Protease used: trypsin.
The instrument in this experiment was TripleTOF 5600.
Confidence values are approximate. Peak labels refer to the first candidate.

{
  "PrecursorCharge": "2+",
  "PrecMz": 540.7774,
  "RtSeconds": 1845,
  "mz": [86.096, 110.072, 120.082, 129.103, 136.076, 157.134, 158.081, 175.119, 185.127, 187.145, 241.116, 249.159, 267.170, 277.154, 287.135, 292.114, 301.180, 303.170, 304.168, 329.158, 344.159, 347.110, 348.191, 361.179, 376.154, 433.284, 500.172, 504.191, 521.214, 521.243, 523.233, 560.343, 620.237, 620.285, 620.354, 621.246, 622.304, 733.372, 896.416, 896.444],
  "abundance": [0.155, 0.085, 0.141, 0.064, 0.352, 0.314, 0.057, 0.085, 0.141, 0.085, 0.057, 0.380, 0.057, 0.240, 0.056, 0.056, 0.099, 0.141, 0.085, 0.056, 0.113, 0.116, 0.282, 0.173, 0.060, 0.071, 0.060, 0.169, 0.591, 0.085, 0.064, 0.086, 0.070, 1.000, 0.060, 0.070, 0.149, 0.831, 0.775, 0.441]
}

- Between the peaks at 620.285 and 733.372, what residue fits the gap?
  A residue mass of 113.084, that of leucine or isoleucine (L/I), matches the observed gap of 113.087.

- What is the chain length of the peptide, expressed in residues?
  9 residues.

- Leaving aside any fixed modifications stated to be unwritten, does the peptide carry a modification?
  Yes, the peptide carries carbamidomethylation on C6.

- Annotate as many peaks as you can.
  * 523.233 = y4+
* 620.285 = y5+ +P
* 733.372 = y6+ +L
* 896.416 = y7+ +Y
* 185.127 = b2+ +IA
* 348.191 = b3+ +Y
* 129.103 = y1-H2O+
* 157.134 = a2+
* 249.159 = internal YL-CO
* 277.154 = internal YL
* 86.096 = imm(L/I)
* 136.076 = imm(Y)

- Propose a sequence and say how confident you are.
  #1 IAYLPC[Carbamidomethyl]DTK: very likely

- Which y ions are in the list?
  y4, y5, y6 and y7.